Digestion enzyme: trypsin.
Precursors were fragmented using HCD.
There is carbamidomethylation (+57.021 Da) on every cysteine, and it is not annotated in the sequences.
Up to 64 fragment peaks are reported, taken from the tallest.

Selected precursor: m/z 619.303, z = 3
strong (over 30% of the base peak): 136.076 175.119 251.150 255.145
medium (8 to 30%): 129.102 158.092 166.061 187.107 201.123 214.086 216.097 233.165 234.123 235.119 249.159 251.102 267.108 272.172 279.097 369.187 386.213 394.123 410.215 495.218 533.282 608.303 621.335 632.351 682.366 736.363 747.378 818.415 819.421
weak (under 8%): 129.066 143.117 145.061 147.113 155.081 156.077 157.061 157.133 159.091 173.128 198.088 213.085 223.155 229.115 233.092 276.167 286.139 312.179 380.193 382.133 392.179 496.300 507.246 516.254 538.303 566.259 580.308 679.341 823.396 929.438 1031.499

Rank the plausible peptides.
LHEDLAGSSQADVFNPR, probability 99%

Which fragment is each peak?
175.119 y1; 255.145 y2-NH3; 251.150 b2; 272.172 y2; 632.351 y5; 533.282 y4; 747.378 y6; 818.415 y7; 495.218 b4; 608.303 b5; 267.108 int(HE); 736.363 b7; 369.187 y3-NH3; 216.097 int(SQ); 158.092 y1-NH3; 386.213 y3; 286.139 int(ADV); 679.341 b6; 380.193 b3; 516.254 y4-NH3; 382.133 int(HED); 580.308 a5; 129.066 int(AG); 223.155 a2; 198.088 int(SQ-H2O); 929.438 y8-NH3; 145.061 int(GS); 823.396 b8

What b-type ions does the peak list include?
b2, b3, b4, b5, b6, b7 and b8.

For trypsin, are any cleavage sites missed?
No.